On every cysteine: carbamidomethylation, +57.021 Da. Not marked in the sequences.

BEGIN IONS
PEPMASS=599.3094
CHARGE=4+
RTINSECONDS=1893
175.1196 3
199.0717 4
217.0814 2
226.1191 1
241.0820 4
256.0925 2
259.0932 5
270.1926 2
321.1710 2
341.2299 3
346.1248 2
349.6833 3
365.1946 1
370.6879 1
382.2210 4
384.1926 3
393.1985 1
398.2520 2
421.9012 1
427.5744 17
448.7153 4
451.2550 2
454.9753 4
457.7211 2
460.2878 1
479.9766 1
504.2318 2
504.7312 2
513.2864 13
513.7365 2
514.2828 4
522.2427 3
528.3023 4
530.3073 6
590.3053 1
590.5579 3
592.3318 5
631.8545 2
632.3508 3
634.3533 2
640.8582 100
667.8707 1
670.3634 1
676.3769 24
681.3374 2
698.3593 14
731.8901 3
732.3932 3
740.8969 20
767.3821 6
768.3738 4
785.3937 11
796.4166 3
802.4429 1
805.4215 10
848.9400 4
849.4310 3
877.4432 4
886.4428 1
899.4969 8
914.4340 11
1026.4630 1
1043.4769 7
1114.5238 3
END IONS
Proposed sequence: RLAGDQGSEEAPQRPPASSATLR (99%)
Modified residues: none
Calculated monoisotopic mass: 2393.2047 Da
Matched intensity: 86%
Taxon: Homo sapiens
Order not fixed by the main ion series: R1-L2, D5-Q6, P16-A17, A20-L22
Annotation: 175.12 y1, 199.07 int. SE-H2O, 217.08 int. SE, 226.12 int. PQ, 241.08 int. EE-H2O, 259.09 int. EE, 270.19 b2, 321.17 b6 2+, 341.23 b3, 346.12 int. SEE, 349.68 b7 2+, 382.22 int. PQR, 384.19 b8-H2O 2+, 393.20 b8 2+, 398.25 b4, 427.57 y12 3+, 448.72 b9-H2O 2+, 451.26 y13 3+, 457.72 b9 2+, 460.29 y4, 522.24 b10 2+, 528.30 y10 2+, 592.33 y11 2+, 631.85 y12-H2O 2+, 632.35 y12-NH3 2+, 634.35 y6, 640.86 y12 2+, 670.36 a7, 676.38 y13 2+, 681.34 b7-NH3, 698.36 b7, 731.89 y14-H2O 2+, 732.39 y14-H2O 2+ M+1, 740.90 y14 2+, 767.38 b8-H2O, 785.39 b8, 796.42 y15-H2O 2+, 802.44 y8, 805.42 y15 2+, 848.94 y16 2+, 877.44 y17 2+, 886.44 a9, 899.50 y9, 914.43 b9, 1043.48 b10, 1114.52 b11

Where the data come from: Origin (species): Homo sapiens. Method used for fragmentation: HCD.